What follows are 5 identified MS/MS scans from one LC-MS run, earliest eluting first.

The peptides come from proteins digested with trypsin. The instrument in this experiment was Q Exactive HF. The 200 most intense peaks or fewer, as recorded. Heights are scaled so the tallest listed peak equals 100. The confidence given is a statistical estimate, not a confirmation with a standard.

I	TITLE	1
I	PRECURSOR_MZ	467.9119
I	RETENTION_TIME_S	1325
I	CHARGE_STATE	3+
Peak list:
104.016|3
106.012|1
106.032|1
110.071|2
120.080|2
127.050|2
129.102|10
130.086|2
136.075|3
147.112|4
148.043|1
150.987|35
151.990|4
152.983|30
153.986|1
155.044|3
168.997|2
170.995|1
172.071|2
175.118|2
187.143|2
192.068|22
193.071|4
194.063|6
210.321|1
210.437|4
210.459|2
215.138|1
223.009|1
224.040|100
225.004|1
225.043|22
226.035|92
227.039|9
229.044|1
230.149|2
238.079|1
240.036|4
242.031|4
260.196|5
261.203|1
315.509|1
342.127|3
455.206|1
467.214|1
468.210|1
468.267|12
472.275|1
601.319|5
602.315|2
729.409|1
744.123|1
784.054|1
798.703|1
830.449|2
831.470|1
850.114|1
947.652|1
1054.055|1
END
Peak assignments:
147.112 y1+
260.196 y2+
601.319 y5+
729.409 y6+
830.449 y7+
472.275 y8++
172.071 b2+
129.102 y1-H2O+
130.086 y1-NH3+
155.044 b2-NH3+
Plausible peptides:
1. GNEGTITKPEDLK (good)

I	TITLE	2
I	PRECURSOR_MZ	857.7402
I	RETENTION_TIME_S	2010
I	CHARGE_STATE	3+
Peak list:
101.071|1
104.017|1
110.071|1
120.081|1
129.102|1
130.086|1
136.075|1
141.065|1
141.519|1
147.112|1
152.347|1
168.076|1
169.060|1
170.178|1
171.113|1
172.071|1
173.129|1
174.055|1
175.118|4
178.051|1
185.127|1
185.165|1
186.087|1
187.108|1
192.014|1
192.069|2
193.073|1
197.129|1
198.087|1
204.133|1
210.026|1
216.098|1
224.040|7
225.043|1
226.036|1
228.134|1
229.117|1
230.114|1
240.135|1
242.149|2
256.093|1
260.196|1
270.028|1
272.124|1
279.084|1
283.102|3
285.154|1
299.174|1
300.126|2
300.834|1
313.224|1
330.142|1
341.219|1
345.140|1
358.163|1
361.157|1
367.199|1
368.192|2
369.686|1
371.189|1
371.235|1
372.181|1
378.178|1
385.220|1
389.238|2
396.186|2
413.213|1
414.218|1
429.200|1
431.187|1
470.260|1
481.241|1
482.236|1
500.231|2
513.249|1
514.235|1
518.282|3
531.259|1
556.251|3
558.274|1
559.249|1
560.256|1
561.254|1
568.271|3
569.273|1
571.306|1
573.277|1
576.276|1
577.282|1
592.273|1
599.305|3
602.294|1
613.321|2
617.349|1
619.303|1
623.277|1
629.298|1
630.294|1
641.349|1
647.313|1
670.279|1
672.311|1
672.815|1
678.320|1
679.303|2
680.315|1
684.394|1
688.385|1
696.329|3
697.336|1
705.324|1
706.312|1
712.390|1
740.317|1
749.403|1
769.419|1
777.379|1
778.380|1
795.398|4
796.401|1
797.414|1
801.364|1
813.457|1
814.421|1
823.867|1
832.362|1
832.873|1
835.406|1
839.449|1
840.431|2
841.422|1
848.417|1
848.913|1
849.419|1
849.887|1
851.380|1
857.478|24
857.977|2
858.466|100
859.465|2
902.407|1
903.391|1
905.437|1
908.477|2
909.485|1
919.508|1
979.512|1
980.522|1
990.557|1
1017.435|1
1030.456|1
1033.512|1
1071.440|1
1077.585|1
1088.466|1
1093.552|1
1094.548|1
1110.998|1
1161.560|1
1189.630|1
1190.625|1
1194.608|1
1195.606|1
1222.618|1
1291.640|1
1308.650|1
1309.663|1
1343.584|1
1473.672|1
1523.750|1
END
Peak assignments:
147.112 y1+
204.133 y2+
367.199 y3+
481.241 y4+
568.271 y5+
696.329 y6+
795.398 y7+
908.477 y8+
979.512 y9+
1093.552 y10+
1194.608 y11+
1308.650 y12+
1523.750 y14+
186.087 b2+
300.126 b3+
413.213 b4+
576.276 b5+
647.313 b6+
129.102 y1-H2O+
130.086 y1-NH3+
187.108 y2-NH3+
678.320 y6-H2O+
679.303 y6-NH3+
168.076 b2-H2O+
169.060 b2-NH3+
283.102 b3-NH3+
396.186 b4-NH3+
559.249 b5-NH3+
629.298 b6-H2O+
1030.456 b10-H2O+
101.071 a1+
385.220 a4+
285.154 GNL internal
330.142 NTN internal
341.219 LVQ internal
345.140 DTQ internal
431.187 NTNT internal
136.075 immonium Y
414.218 b4+ isotope
560.256 b5-NH3+ isotope
569.273 y5+ isotope
577.282 b5+ isotope
697.336 y6+ isotope
796.401 y7+ isotope
909.485 y8+ isotope
980.522 y9+ isotope
1094.548 y10+ isotope
1195.606 y11+ isotope
1309.663 y12+ isotope
Plausible peptides:
1. QGNLYAGDTQNTNTNALVQSNYGK (firm)

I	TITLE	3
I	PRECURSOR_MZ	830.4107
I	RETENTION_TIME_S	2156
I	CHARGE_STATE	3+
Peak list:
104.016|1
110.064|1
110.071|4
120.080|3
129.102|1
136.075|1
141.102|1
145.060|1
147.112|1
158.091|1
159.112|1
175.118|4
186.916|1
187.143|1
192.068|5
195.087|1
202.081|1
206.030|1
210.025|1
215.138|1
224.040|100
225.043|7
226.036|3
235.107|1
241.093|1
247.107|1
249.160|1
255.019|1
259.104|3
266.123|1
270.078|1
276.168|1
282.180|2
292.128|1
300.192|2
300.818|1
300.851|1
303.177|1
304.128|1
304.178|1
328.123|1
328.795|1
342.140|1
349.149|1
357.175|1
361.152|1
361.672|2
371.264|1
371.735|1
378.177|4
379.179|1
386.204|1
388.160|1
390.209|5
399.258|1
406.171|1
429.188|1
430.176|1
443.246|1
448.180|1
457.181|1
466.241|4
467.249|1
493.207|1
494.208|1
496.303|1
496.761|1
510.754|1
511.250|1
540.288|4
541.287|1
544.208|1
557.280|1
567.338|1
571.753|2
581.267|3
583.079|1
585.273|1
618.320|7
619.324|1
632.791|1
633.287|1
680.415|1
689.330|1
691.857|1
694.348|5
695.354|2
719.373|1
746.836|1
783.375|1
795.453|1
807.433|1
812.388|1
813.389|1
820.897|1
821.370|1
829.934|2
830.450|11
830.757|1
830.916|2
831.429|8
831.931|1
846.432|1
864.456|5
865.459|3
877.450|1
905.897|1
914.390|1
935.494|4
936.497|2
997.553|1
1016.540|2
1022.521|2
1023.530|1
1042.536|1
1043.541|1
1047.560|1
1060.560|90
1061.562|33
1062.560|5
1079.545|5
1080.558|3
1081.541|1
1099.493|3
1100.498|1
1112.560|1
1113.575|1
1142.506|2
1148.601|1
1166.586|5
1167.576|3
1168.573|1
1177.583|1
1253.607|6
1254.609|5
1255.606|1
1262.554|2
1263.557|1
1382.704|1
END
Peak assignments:
175.118 y1+
496.303 y4+
567.338 y5+
680.415 y6+
795.453 y7+
997.553 y9+
1112.560 y10+
195.087 b2+
266.123 b3+
429.188 b4+
585.273 b6+
361.672 b7++
510.754 b10++
632.791 b12++
689.330 b13++
746.836 b14++
158.091 y1-NH3+
1022.521 y19-NH3++
557.280 a6+
110.071 immonium H
136.075 immonium Y
Plausible peptides:
1. HGAYGVHLGQEDLDTTDLAAIHR (good)

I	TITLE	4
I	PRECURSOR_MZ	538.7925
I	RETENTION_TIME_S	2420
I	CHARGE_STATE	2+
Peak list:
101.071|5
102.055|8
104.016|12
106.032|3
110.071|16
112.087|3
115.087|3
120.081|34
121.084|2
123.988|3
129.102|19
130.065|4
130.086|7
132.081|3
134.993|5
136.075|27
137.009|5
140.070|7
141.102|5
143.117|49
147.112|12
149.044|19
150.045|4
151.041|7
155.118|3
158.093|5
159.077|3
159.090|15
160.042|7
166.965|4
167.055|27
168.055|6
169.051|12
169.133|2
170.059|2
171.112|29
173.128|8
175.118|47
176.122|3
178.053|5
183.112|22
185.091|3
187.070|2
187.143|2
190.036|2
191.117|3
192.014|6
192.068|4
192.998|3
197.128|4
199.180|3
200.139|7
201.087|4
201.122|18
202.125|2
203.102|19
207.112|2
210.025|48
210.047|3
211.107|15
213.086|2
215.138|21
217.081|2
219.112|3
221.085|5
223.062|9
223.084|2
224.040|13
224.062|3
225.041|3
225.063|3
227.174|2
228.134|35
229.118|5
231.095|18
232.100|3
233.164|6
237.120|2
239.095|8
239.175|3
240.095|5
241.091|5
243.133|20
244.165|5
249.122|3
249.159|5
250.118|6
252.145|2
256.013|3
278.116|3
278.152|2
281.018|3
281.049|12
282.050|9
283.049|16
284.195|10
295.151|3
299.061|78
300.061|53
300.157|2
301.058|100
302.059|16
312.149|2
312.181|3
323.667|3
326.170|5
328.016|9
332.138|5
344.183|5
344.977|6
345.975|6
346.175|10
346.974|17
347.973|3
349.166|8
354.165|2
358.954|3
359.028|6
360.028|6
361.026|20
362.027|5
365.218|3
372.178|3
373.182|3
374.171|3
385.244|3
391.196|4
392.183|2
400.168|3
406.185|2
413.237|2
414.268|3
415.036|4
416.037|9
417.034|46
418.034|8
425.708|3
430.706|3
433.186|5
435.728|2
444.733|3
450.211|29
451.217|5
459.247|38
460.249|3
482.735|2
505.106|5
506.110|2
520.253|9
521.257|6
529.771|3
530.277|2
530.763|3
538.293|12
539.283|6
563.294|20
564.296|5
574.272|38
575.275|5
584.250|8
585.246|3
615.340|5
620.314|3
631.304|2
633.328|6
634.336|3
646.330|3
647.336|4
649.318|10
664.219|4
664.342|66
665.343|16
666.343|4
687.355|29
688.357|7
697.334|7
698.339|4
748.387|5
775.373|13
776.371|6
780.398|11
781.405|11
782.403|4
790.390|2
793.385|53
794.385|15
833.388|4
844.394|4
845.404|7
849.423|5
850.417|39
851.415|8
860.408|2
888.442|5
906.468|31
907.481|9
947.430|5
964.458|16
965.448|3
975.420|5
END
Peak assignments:
175.118 y1+
349.166 y2+
450.211 y3+
563.294 y4+
664.342 y5+
793.385 y6+
906.468 y7+
171.112 b2+
284.195 b3+
413.237 b4+
158.093 y1-NH3+
332.138 y2-NH3+
433.186 y3-NH3+
646.330 y5-H2O+
323.667 y5-H2O++
775.373 y6-H2O+
444.733 y7-H2O++
143.117 a2+
385.244 a4+
326.170 LET-H2O internal
344.183 LET internal
102.055 immonium E
112.087 immonium R-NH3
176.122 y1+ isotope
451.217 y3+ isotope
564.296 y4+ isotope
665.343 y5+ isotope
666.343 y5+ 2nd isotope
776.371 y6-H2O+ isotope
794.385 y6+ isotope
Plausible peptides:
1. GILETITC[+71.0371]R (good)

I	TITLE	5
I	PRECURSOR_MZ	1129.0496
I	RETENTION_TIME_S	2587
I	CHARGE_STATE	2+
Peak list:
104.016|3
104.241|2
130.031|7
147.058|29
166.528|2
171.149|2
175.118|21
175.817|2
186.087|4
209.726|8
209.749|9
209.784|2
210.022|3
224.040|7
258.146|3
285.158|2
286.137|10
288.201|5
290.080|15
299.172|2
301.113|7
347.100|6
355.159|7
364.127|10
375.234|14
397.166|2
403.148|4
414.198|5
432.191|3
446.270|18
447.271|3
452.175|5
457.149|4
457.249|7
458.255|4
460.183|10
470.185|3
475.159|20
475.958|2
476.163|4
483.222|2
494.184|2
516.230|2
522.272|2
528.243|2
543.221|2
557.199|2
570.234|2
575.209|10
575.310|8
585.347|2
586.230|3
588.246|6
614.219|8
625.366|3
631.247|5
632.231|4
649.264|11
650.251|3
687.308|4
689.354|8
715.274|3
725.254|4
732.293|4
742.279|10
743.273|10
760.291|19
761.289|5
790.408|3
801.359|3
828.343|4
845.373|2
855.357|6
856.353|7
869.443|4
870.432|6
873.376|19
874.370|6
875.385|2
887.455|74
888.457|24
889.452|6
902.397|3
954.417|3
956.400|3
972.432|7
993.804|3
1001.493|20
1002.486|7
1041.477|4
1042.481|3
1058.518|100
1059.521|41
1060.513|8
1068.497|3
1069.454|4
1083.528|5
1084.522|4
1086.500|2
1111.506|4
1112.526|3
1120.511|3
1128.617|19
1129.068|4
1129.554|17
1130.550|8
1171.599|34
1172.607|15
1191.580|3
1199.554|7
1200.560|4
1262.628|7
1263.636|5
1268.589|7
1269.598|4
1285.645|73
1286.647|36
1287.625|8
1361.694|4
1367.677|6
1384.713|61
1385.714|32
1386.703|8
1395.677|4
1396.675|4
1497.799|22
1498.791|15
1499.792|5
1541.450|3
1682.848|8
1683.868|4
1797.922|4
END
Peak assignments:
175.118 y1+
288.201 y2+
375.234 y3+
446.270 y4+
575.310 y5+
689.354 y6+
790.408 y7+
887.455 y8+
1001.493 y9+
1058.518 y10+
1171.599 y11+
1285.645 y12+
1384.713 y13+
1497.799 y14+
1797.922 y17+
286.137 b3+
460.183 b4+
575.209 b5+
632.231 b6+
760.291 b7+
873.376 b8+
972.432 b9+
1199.554 b11+
869.443 y8-H2O+
870.432 y8-NH3+
1041.477 y10-NH3+
1367.677 y13-NH3+
557.199 b5-H2O+
614.219 b6-H2O+
742.279 b7-H2O+
743.273 b7-NH3+
855.357 b8-H2O+
856.353 b8-NH3+
954.417 b9-H2O+
1069.454 b10-NH3+
258.146 a3+
432.191 a4+
732.293 a7+
845.373 a8+
186.087 GQ internal
290.080 C[+71.0371]D internal
299.172 GQI internal
301.113 DGQ internal
347.100 C[+71.0371]DG internal
414.198 DGQI internal
475.159 C[+71.0371]DGQ internal
447.271 y4+ isotope
476.163 C[+71.0371]DGQ internal isotope
761.289 b7+ isotope
888.457 y8+ isotope
1042.481 y10-NH3+ isotope
1059.521 y10+ isotope
1172.607 y11+ isotope
1200.560 b11+ isotope
1286.647 y12+ isotope
1385.714 y13+ isotope
1498.791 y14+ isotope
1499.792 y14+ 2nd isotope
Plausible peptides:
1. DGLC[+71.0371]DGQIVNIGNPTNEASIR (good)